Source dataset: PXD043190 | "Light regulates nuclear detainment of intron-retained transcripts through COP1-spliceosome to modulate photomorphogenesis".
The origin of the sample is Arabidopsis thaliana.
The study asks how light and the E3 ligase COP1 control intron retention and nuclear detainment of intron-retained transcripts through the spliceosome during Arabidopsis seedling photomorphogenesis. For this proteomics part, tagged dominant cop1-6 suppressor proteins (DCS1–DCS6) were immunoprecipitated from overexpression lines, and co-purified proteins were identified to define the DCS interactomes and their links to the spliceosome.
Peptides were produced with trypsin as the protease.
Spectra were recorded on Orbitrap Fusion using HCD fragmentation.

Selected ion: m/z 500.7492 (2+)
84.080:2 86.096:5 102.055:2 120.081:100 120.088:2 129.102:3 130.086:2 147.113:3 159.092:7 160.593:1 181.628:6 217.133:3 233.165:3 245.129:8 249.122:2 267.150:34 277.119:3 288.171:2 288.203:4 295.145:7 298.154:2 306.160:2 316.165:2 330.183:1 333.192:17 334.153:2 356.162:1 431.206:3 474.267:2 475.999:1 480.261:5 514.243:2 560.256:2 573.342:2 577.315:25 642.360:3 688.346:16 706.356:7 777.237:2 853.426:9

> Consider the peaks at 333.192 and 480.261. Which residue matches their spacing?
The step is 147.069; phenylalanine (F) has residue mass 147.068 and matches it.

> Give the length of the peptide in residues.
7 amino acid residues.

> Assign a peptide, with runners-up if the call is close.
FFEPFWK 0.99

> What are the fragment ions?
* 84.080 = imm. K-NH3
* 102.055 = imm. E
* 120.081 = imm. F
* 129.102 = y1-H2O
* 130.086 = y1-NH3
* 147.113 = y1
* 159.092 = imm. W
* 217.133 = PF-CO internal
* 245.129 = PF internal
* 249.122 = FE-CO internal
* 267.150 = a2
* 277.119 = FE internal
* 295.145 = b2
* 306.160 = FW-CO internal
* 316.165 = y2-NH3
* 333.192 = y2
* 334.153 = FW internal
* 431.206 = PFW internal
* 480.261 = y3
* 577.315 = y4
* 688.346 = y5-H2O
* 706.356 = y5
* 853.426 = y6

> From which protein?
CRAL-TRIO domain-containing protein (C24_LOCUS17361, A0A5S9XRC2), residues 189 to 195 (shared; other genes: 1).

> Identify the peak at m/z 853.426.
The ion at m/z 853.426 is y6, corresponding to the last 6 residues (FEPFWK), charge 1+.